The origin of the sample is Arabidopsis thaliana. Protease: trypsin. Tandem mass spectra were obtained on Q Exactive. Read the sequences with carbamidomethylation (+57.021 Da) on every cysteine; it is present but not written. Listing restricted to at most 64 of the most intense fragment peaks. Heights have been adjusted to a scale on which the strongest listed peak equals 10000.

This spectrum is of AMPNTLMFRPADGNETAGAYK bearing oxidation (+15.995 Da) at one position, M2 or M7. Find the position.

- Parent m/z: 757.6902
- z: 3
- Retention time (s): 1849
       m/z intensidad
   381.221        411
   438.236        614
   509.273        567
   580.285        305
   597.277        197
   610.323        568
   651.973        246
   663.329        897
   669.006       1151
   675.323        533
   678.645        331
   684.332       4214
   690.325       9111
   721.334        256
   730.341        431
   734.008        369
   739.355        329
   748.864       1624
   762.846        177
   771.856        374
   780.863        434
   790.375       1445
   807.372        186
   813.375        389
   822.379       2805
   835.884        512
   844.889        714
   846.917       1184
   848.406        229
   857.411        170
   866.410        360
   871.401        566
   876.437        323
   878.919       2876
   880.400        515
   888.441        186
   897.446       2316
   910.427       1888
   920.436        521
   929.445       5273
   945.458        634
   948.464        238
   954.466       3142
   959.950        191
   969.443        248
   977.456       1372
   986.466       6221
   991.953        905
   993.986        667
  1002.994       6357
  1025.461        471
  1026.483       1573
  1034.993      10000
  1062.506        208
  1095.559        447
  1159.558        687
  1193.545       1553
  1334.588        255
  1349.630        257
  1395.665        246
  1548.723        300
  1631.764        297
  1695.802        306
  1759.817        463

There is a fit between y17^2 at 929.445, y18^2 at 986.466 and y19^2 at 1034.993 and M7, and none between y17^2 at 929.445, y18^2 at 986.466 and y19^2 at 1034.993 and M2. The modified residue is M7: AMPNTLM[+15.9949]FRPADGNETAGAYK.

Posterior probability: 0.99
What each peak is: 1034.99 [y19^2]; 1002.99 [y19-CH4SO^2]; 986.47 [y18^2]; 929.45 [y17^2]; 954.47 [y18-CH4SO^2]; 878.92 [y16^2]; 822.38 [y15^2]; 897.45 [y17-CH4SO^2]; 910.43 [y9]; 748.86 [y14^2]; 1026.48 [y19-NH3^2]; 1193.55 [y12]; 790.38 [y15-CH4SO^2]; 977.46 [y18-H2O^2]; 846.92 [y16-CH4SO^2]; 438.24 [y4]; 610.32 [y6]; 509.27 [y5]; 675.32 [y13^2]; 920.44 [y17-H2O^2]; 1025.46 [y10]; 813.38 [y15-H2O^2]; 734.01 [y20^3]; 739.36 [y7]; 1349.63 [y13]; 597.28 [y12^2]